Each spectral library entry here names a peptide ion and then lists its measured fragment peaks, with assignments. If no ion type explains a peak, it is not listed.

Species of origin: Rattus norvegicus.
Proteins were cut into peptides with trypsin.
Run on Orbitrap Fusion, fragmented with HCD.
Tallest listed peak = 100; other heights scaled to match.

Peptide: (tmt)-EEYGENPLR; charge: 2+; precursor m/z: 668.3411
136.076 12 Y immonium
158.092 21 y1-NH3+
175.119 97 y1+
183.149 26 internal PL-CO
187.071 10 internal GE
211.144 12 internal PL
212.103 8 internal NP
230.170 100 intact tag
271.176 13 y2-NH3+
331.218 27 a1+
359.213 43 b1+
368.230 52 y3-NH3+
385.256 24 y3+
460.261 18 a2+
482.272 28 y4-NH3+
488.256 49 b2+
499.299 35 y4+
623.324 12 a3+
628.345 9 y5+
651.319 32 b3+
685.362 11 y6+
708.341 43 b4+
809.388 29 a5+
837.383 67 b5+
848.425 25 y7+
923.431 22 a6+
951.425 85 b6+
977.468 24 y8+
ID confidence: firm

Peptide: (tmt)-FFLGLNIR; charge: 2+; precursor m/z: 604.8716
120.081 18 F immonium
158.092 13 y1-NH3+
175.119 56 y1+
200.139 14 internal LN-CO
228.134 9 internal LN
230.170 86 intact tag
233.165 6 internal FL-CO
261.160 5 internal FL
271.176 10 y2-NH3+
285.156 8 internal GLN
288.203 11 y2+
318.181 9 internal FLG
349.244 23 a1+
377.239 45 b1+
385.220 16 y3-NH3+
398.240 7 internal LGLN
402.246 4 y3+
496.313 14 a2+
515.330 3 y4+
524.308 48 b2+
555.324 4 y5-NH3+
572.352 21 y5+
595.866 3 precursor-H2O++
609.397 8 a3+
637.391 30 b3+
685.435 19 y6+
694.413 100 b4+
779.502 11 a5+
807.497 37 b5+
815.477 3 y7-NH3+
832.503 44 y7+
893.545 9 a6+
921.539 47 b6+
ID confidence: firm

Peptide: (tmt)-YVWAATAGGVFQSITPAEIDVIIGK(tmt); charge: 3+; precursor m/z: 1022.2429
120.081 52 F immonium
141.102 13 internal PA-CO
169.097 17 internal PA
215.139 8 internal IT
230.170 55 intact tag
270.145 12 internal TPA
276.134 20 internal FQ
298.140 59 internal PAE
302.171 9 internal SIT
328.187 8 internal IDV
345.156 23 internal FQS-H2O
363.167 8 internal FQS
365.239 13 a1+
376.276 30 y1+
383.229 9 internal ITPA
393.234 51 b1+
399.188 12 internal TPAE
411.224 19 internal PAEI
433.298 100 y2+
464.308 15 a2+
492.303 81 b2+
526.251 45 internal PAEID
546.382 74 y3+
625.320 16 internal PAEIDV
650.387 13 a3+
659.466 49 y4+
678.382 71 b3+
721.424 8 a4+
749.419 91 b4+
758.535 24 y5+
820.456 82 b5+
873.562 26 y6+
893.510 8 a6+
903.493 24 b6-H2O+
921.504 47 b6+
974.530 20 b7-H2O+
986.646 14 y7+
992.542 26 b7+
1049.562 29 b8+
1078.589 7 a9+
1106.584 91 b9+
1115.688 7 y8+
1177.657 12 a10+
1205.652 34 b10+
1283.778 29 y10+
ID confidence: firm

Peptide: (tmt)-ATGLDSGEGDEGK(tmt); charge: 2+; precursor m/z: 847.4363
171.112 3 internal GL
230.170 100 intact tag
273.212 22 a1+
301.207 24 b1+
374.260 5 a2+
376.276 12 y1+
402.256 10 b2+
433.299 17 y2+
459.277 20 b3+
544.330 5 y3-H2O+
544.367 10 a4+
562.340 24 y3+
572.361 9 b4+
669.378 3 b5-H2O+
687.387 26 b5+
734.388 9 y5+
774.419 5 b6+
863.431 4 y6+
920.456 7 y7+
932.491 4 a8+
960.478 6 b8+
1007.485 11 y8+
1122.513 6 y9+
1132.531 4 b10+
1393.656 4 y12+
ID confidence: firm